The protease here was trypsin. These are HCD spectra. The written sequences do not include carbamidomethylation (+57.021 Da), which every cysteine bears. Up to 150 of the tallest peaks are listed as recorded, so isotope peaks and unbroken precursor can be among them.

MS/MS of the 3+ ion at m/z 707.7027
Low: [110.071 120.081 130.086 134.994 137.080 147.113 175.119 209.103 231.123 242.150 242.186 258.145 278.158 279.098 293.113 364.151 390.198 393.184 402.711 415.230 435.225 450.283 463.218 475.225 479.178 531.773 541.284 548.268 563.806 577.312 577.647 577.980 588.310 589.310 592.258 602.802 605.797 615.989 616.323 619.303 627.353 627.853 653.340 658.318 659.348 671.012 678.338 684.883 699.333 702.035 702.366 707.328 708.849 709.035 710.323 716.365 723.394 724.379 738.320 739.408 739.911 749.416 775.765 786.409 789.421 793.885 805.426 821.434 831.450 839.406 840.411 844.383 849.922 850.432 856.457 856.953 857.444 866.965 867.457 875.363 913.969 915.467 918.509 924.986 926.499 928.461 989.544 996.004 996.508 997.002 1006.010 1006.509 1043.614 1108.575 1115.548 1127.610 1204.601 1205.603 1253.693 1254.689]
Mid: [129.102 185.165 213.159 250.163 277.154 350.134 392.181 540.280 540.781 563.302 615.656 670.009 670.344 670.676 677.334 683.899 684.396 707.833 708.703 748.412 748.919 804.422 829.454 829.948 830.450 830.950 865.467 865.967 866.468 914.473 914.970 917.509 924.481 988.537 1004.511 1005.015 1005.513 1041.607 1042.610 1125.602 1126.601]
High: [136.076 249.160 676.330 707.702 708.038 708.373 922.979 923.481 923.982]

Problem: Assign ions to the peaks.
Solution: 147.113 [y1]; 390.198 [y3]; 548.268 [y5]; 619.303 [y6]; 676.330 [y7]; 804.422 [y8]; 402.711 [y8(2+)]; 917.509 [y9]; 988.537 [y10]; 1125.602 [y11]; 563.302 [y11(2+)]; 1253.693 [y12]; 627.353 [y12(2+)]; 683.899 [y13(2+)]; 748.412 [y14(2+)]; 829.948 [y15(2+)]; 865.467 [y16(2+)]; 577.312 [y16(3+)]; 922.979 [y17(2+)]; 615.656 [y17(3+)]; 1004.511 [y18(2+)]; 670.009 [y18(3+)]; 277.154 [b2]; 392.181 [b3]; 463.218 [b4]; 1204.601 [b10]; 602.802 [b10(2+)]; 659.348 [b11(2+)]; 723.394 [b12(2+)]; 129.102 [y1-H2O]; 130.086 [y1-NH3]; 258.145 [y2-H2O]; 658.318 [y7-H2O]; 786.409 [y8-H2O]; 1108.575 [y11-NH3]; 739.408 [y14-H2O(2+)]; 739.911 [y14-NH3(2+)]; 821.434 [y15-NH3(2+)]; 856.457 [y16-H2O(2+)]; 913.969 [y17-H2O(2+)]; 996.004 [y18-NH3(2+)]; 1115.548 [b9-H2O]; 857.444 [b16-H2O(2+)]; 914.473 [b17-H2O(2+)]; 249.160 [a2]; 435.225 [a4]; 702.035 [prec-NH3(3+)]; 707.702 [prec(3+)]; 209.103 [int(HA)]; 242.186 [int(LK)]; 279.098 [int(YD)]; 293.113 [int(YE)]; 350.134 [int(YDA)]; 364.151 [int(AYE)]; 450.283 [int(LKHA)]; 479.178 [int(DAYE)]; 110.071 [immonium H]; 136.076 [immonium Y]; 137.080 [immonium Y+i]; 250.163 [a2+i]; 278.158 [b2+i]; 393.184 [b3+i]; 563.806 [y11(2+)+i]; 577.647 [y16(3+)+i]; 577.980 [y16(3+)+2i]; 615.989 [y17(3+)+i]; 616.323 [y17(3+)+2i]; 627.853 [y12(2+)+i]; 670.344 [y18(3+)+i]; 670.676 [y18(3+)+2i]; 671.012 [y18(3+)+3i]; 677.334 [y7+i]; 678.338 [y7+2i]; 684.396 [y13(2+)+i]; 702.366 [prec-NH3(3+)+i]; 708.038 [prec(3+)+i]; 708.373 [prec(3+)+2i]; 708.703 [prec(3+)+3i]; 748.919 [y14(2+)+i]; 749.416 [y14(2+)+2i]; 805.426 [y8+i]; 830.450 [y15(2+)+i]; 830.950 [y15(2+)+2i]; 831.450 [y15(2+)+3i]; 856.953 [y16-H2O(2+)+i]; 865.967 [y16(2+)+i]; 866.468 [y16(2+)+2i]; 866.965 [y16(2+)+3i]; 914.970 [b17-H2O(2+)+i]; 915.467 [b17-H2O(2+)+2i]; 918.509 [y9+i]; 923.481 [y17(2+)+i]; 923.982 [y17(2+)+2i]; 924.481 [y17(2+)+3i]; 989.544 [y10+i]; 996.508 [y18-NH3(2+)+i]; 997.002 [y18-NH3(2+)+2i]; 1005.015 [y18(2+)+i]; 1005.513 [y18(2+)+2i]; 1006.010 [y18(2+)+3i]; 1126.601 [y11+i]; 1127.610 [y11+2i]; 1205.603 [b10+i]; 1254.689 [y12+i]

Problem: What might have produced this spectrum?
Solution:
#1 LYDAYELKHALKGAGTNEK	confident, 99%